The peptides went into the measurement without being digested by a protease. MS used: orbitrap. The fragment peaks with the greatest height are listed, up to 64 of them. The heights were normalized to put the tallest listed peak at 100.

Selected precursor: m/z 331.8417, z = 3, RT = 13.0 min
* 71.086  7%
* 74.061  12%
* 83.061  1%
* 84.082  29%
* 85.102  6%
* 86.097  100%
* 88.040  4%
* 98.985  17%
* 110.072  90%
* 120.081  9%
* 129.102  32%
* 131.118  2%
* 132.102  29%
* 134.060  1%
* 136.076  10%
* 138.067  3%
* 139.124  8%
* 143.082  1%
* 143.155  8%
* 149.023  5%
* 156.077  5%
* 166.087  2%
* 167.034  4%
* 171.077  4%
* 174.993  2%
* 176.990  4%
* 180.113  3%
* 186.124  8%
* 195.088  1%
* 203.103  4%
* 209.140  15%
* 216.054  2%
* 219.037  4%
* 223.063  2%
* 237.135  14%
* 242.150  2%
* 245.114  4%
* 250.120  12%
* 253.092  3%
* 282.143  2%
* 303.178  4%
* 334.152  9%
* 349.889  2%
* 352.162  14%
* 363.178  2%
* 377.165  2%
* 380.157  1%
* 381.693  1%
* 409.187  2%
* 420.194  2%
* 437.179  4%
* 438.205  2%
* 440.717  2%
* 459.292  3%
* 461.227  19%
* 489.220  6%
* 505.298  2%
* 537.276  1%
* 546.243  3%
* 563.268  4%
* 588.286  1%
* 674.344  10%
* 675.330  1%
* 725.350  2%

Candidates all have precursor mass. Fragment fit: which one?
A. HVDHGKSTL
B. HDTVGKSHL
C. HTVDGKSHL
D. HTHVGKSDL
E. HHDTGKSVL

HVDHGKSTL, listed as A.

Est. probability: 0.99
Peaks accounted for: 74.06 immonium T; 84.08 immonium K-NH3; 86.10 immonium L/I; 88.04 immonium D; 110.07 immonium H; 132.10 y(1); 186.12 int GK; 195.09 int HG; 209.14 a(2); 237.14 b(2); 245.11 b(4)++; 253.09 int DH; 334.15 b(3)-H2O; 352.16 b(3); 461.23 a(4); 489.22 b(4); 505.30 y(5); 546.24 b(5); 674.34 b(6)